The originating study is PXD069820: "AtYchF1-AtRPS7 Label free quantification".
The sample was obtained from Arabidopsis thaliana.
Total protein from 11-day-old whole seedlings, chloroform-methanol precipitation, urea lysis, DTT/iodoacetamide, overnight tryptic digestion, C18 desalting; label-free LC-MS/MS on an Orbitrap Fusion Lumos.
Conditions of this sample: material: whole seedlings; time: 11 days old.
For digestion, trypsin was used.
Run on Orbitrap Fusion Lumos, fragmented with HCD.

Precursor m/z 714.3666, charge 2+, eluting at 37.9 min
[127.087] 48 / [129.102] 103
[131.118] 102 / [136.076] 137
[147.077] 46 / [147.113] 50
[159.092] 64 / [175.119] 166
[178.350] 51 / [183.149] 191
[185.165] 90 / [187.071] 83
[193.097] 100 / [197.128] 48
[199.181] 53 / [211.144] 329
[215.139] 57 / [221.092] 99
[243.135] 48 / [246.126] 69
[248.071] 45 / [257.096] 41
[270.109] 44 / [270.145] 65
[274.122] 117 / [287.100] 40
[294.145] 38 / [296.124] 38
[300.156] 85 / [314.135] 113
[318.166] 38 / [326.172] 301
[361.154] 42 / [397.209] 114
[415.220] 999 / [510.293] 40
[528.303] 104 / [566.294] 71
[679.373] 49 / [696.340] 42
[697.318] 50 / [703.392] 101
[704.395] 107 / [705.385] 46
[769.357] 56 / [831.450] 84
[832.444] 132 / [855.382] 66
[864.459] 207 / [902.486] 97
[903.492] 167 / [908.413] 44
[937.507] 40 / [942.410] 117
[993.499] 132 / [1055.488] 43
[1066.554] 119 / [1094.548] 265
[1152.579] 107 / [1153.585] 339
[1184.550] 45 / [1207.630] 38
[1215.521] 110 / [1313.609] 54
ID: GYITEGQIYIDR
Posterior probability: 90%
Modified residues: none
Theoretical neutral mass: 1426.7092 Da
Precursor error: +6.6 ppm
Cleavage: one end was not made by the enzyme
Fragment annotation: [(175.119, "y1"), (566.294, "y4"), (679.373, "y5"), (864.459, "y7"), (993.499, "y8"), (1094.548, "y9"), (1207.630, "y10"), (221.092, "b2"), (193.097, "a2"), (136.076, "Imm-Y")]